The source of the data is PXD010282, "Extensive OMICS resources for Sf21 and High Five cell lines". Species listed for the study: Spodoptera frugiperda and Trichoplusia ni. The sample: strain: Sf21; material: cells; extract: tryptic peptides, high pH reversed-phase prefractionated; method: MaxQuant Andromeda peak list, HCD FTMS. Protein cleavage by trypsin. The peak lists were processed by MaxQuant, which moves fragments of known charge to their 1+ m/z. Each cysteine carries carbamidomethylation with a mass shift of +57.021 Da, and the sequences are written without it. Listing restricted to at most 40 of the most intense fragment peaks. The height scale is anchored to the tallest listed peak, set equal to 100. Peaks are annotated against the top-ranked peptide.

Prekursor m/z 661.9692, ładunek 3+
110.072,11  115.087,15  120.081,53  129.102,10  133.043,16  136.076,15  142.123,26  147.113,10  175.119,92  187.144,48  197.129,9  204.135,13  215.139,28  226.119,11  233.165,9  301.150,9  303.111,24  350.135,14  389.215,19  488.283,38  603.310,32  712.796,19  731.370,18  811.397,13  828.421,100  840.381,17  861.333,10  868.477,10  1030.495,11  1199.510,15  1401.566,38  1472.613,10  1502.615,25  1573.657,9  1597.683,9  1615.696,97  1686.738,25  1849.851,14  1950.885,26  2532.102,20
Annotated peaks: no ion series assigned
Suggested sequence: unknown